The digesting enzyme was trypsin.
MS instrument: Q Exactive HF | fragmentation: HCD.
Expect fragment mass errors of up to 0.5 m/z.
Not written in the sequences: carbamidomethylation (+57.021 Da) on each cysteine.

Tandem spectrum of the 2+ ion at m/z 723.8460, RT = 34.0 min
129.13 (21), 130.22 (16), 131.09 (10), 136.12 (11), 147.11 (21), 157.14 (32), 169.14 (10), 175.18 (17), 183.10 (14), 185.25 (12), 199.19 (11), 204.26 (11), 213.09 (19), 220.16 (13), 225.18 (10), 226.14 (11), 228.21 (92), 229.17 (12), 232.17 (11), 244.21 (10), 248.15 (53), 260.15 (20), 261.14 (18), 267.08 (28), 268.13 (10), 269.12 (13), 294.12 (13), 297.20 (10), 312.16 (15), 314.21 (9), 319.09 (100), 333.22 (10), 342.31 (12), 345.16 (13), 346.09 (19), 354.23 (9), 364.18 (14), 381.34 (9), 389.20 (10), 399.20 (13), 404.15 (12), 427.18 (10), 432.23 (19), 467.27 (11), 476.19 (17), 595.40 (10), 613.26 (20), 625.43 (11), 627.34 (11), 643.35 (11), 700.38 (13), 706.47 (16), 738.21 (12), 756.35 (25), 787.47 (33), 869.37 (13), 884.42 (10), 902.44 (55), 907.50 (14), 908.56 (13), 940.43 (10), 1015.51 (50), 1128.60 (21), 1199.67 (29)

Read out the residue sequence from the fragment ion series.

Charge 2+ and m/z 723.8460 put the neutral mass of the precursor at 1445.677 Da.

The y ions, taken from the C-terminus, build up from water plus a proton (19.018):
y1 147.11: +128.09 = K/Q
y2 260.15: +113.04 = L/I
y3 389.20: +129.05 = E
y4 476.19: +86.99 = S
y5 613.26: +137.07 = H
y6 700.38: +87.12 = S
y7 787.47: +87.09 = S
y8 902.44: +114.97 = D
y9 1015.51: +113.07 = L/I
y10 1128.60: +113.09 = L/I
y11 1199.67: +71.07 = A
Difference between MH+ and the last y ion: 247.01 = maybe C(+57.02) + S; order not shown

b ladder from the N-terminus, baseline proton = 1.007:
b2 248.15: +247.14 = maybe C(+57.02) + S; order not shown
b3 319.09: +70.94 = A
b4 432.23: +113.14 = L/I

Together the steps give [gap 247.14]ALLDSSHSEL(K/Q), with each open stretch written as its mass. I and L are not distinguished.

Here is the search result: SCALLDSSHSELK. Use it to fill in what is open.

Gap 247.14 -> SC[+57.0215] (247.063)
Whole peptide: calculated 1445.682 Da, measured 1445.677.

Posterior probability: 99%
Peak identities: 147.11 = y1; 260.15 = y2; 389.20 = y3; 476.19 = y4; 613.26 = y5; 700.38 = y6; 787.47 = y7; 902.44 = y8; 1015.51 = y9; 1128.60 = y10; 1199.67 = y11; 248.15 = b2; 319.09 = b3; 432.23 = b4; 129.13 = y1-H2O; 884.42 = y8-H2O; 220.16 = a2; 404.15 = a4